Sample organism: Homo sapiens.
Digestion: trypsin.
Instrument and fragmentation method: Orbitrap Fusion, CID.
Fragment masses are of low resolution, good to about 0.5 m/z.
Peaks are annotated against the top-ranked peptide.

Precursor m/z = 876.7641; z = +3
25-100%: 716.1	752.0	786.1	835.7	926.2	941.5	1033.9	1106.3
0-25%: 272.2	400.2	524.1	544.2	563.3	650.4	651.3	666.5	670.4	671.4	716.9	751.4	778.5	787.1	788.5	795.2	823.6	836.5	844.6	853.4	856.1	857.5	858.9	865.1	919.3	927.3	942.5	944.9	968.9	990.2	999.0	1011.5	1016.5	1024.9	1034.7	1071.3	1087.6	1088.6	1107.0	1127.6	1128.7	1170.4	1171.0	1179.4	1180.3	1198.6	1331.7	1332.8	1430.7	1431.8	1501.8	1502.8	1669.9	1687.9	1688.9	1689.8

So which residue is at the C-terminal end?
R, arginine.

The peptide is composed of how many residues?
A total of 21 residues.

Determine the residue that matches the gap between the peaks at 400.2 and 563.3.
Taking the difference yields 163.1, in agreement with tyrosine (Y), residue mass 163.1.

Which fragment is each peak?
- y2, 272.2
- y3, 400.2
- y4, 563.3
- y5, 650.4
- y6, 778.5
- y7, 941.5
- y9, 1127.6
- y10, 1198.6
- b5, 788.5
- b7, 1016.5
- b8, 1087.6
- b10, 1331.7
- b10^2+, 666.5
- b11, 1430.7
- b11^2+, 716.1
- b12, 1501.8
- b12^2+, 751.4
- b13^2+, 795.2
- b14, 1687.9
- b14^2+, 844.6
- b15^2+, 926.2
- b16^2+, 990.2
- b17^2+, 1033.9
- b19^2+, 1179.4
- b13-18^2+, 786.1
- b14-18, 1669.9
- b14-18^2+, 835.7
- b17-18^2+, 1024.9
- b18-18^2+, 1106.3
- b19-18^2+, 1170.4
- y5 isotope, 651.3
- y7 isotope, 942.5
- b8 isotope, 1088.6
- b10 isotope, 1332.8
- b11 isotope, 1431.8
- b12 isotope, 1502.8
- b14 isotope, 1688.9

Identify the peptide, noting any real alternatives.
[+229.1629]-GC[+57.0215]ELVDLADEVASVYQSYQPR 0.99